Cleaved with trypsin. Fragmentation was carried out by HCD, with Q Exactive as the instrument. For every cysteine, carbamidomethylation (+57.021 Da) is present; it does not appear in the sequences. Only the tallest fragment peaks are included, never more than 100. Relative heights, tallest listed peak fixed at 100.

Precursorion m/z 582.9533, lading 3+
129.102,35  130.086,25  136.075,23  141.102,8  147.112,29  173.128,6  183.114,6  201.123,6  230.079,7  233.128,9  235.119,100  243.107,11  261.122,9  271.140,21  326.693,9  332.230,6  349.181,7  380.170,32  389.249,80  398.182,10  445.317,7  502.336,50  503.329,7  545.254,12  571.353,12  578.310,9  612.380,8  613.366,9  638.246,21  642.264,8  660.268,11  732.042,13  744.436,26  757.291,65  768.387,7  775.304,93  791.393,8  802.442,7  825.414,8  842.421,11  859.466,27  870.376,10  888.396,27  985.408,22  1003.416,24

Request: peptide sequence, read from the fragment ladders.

The precursor m/z of 582.9533 at charge 3+ translates to a neutral mass of 1745.838 Da.

For the y series, read from the C-terminus and start from water plus a proton (19.018):
y1 147.112: +128.094 = K
y 389.249: +242.137 = perhaps E + L/I, or K + N (order unknown)
y 502.336: +113.087 = L/I
y 744.436: +242.100 = perhaps N + Q (order unknown)
y 859.466: +115.030 = D
Remaining mass between the last y ion and MH+: 887.38 = a stretch that the mass alone does not identify

The b ions, taken from the N-terminus, build up from a proton (1.007):
b2 235.119: +234.112 = perhaps A + Y, or F + S, or H + P (order unknown)
b3 398.182: +163.063 = Y
b4 545.254: +147.072 = F
b5 660.268: +115.014 = D
b6 775.304: +115.036 = D
b7 888.396: +113.092 = L/I
b8 1003.416: +115.020 = D

Putting the steps together: [234.112]YFDDLD[242.100]L[242.137]K. This is not a full sequence. Mass does not tell L from I, so L stands for either.

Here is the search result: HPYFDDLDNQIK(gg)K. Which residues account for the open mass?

Gap 234.112 -> HP (234.112)
Gap 242.100 -> NQ (242.102)
Gap 242.137 -> K(gg) (242.138)
Calculated mass 1745.837 Da; observed 1745.838 Da.

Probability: 99%
Annotated peaks: 129.102 y1-H2O, 130.086 y1-NH3, 136.075 immonium Y, 147.112 y1, 230.079 DN internal, 233.128 PY-CO internal, 235.119 b2, 243.107 NQ internal, 261.122 PY internal, 380.170 b3-H2O, 389.249 y2, 398.182 b3, 502.336 y3, 545.254 b4, 612.380 y4-H2O, 613.366 y4-NH3, 638.246 PYFDD internal, 642.264 b5-H2O, 660.268 b5, 744.436 y5, 757.291 b6-H2O, 775.304 b6, 842.421 y6-NH3, 859.466 y6, 870.376 b7-H2O, 888.396 b7, 985.408 b8-H2O, 1003.416 b8